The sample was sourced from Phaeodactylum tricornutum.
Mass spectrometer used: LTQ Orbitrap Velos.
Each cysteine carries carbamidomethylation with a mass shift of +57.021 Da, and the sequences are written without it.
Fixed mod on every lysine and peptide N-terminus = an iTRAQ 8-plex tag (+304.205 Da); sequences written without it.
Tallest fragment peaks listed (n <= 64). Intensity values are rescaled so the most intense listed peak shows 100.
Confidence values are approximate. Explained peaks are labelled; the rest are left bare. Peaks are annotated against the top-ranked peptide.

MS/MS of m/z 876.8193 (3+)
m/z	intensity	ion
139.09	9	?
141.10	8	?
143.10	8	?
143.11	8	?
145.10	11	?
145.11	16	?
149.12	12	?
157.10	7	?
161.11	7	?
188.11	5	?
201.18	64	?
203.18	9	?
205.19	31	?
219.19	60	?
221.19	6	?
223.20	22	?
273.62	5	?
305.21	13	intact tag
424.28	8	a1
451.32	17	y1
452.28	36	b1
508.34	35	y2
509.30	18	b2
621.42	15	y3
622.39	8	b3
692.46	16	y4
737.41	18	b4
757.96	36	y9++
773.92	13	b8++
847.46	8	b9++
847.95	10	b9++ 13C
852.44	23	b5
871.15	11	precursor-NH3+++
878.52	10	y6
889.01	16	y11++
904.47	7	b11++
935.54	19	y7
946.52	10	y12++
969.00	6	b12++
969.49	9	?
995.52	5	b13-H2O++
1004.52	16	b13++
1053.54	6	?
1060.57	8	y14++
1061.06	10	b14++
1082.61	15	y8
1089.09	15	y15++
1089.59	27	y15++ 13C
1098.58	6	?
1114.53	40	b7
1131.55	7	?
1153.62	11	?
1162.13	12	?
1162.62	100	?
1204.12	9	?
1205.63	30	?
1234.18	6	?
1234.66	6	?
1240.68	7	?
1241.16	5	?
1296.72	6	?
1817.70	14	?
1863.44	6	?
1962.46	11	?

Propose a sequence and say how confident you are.
FGIDDFDKFGGEALGK
Certainty: 99%

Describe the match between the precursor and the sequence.
With a calculated m/z of 876.8194, the error comes to -0.1 ppm.

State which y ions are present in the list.
y1, y2, y3, y4, y6, y7, y8, y9, y11, y12, y14 and y15.

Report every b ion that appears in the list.
b1, b2, b3, b4, b5, b7, b8, b9, b11, b12, b13 and b14.

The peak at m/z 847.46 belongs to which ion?
That's b9++ at m/z 847.46, in other words the first 9 residues (FGIDDFDKF), charge 2+.